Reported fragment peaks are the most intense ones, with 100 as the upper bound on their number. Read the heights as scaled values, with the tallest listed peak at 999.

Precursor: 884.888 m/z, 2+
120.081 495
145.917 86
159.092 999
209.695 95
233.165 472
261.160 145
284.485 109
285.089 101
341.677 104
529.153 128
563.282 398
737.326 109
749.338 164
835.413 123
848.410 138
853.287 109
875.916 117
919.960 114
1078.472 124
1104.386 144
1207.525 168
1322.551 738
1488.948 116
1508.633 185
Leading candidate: FLWDEDDVADTWEK, 99%
Mods: none | Explained intensity: 73% | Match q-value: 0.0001 | Protein match: Protein FRA10AC1 homolog (LOC113497962, A0A7E5VZ92) | Species: Trichoplusia ni | Precursor neutral mass: 1767.761 Da | Order not fixed by the main ion series: F1-L2, A9-D10, T11-K14
Fragment annotation:
120.081	imm F
159.092	imm W
233.165	a2+
261.160	b2+
563.282	y4+
749.338	y6+
848.410	y7+
1078.472	y9+
1207.525	y10+
1322.551	y11+
1508.633	y12+

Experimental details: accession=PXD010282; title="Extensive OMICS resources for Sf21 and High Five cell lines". The study covers Spodoptera frugiperda and Trichoplusia ni. Experimental condition: strain: High Five; material: cells; extract: tryptic peptides, high pH reversed-phase prefractionated; method: MaxQuant Andromeda peak list, HCD FTMS. The peptides result from digestion with trypsin. Where isotope peaks gave a fragment's charge, it was converted to its singly charged m/z.